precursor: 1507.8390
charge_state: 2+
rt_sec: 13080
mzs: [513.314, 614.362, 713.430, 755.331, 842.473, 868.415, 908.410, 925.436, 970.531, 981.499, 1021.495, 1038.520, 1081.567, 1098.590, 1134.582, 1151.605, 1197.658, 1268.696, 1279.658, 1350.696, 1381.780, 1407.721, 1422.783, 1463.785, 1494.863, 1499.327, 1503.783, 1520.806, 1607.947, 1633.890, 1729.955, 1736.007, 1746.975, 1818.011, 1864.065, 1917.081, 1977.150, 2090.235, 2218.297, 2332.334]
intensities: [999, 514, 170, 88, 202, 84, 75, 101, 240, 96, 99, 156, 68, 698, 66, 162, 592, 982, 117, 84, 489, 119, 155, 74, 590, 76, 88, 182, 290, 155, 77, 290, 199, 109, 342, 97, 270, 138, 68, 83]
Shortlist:
  GLPAESQNQLLQQILLAVQQEVTPQLR: high
PTMs: none
Formula: C132H224N38O42
Monoisotopic mass: 3013.6560 Da
Mass error: +2.5 ppm
Explained intensity: 96%
Bonds covered: 18 of 26
Source protein: FI07923p (Karybeta3, Q9VN44)
Organism: Drosophila melanogaster
Measured neutral mass: 3013.663 Da
Stretches of unproven order: G1-L2, P3-Q7, P24-R27
Assigned peaks: 513.314 y4, 614.362 y5, 713.430 y6, 842.473 y7, 970.531 y8, 1098.590 y9, 1197.658 y10, 1268.696 y11, 1381.780 y12, 1494.863 y13, 1607.947 y14, 1736.007 y15, 1864.065 y16, 1977.150 y17, 2090.235 y18, 2218.297 y19, 2332.334 y20, 1422.783 y25++, 925.436 b9, 1038.520 b10, 1151.605 b11, 1279.658 b12, 1407.721 b13, 1520.806 b14, 1633.890 b15, 1746.975 b16, 1818.011 b17, 1917.081 b18, 1081.567 y9-NH3, 908.410 b9-NH3, 1021.495 b10-NH3, 1134.582 b11-NH3, 1503.783 b14-NH3, 1729.955 b16-NH3, 1499.327 parent-NH3++

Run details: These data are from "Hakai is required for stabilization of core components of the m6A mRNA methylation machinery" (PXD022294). The sample was taken from Drosophila melanogaster. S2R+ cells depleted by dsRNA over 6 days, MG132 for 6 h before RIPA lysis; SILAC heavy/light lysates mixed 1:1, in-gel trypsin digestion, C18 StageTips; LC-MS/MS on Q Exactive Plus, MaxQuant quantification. Recorded for this sample: strain: S2R+; material: cells; genotype: control knockdown (lacZ dsRNA). The digesting enzyme was trypsin. Fragmentation: HCD; instrument: Q Exactive Plus.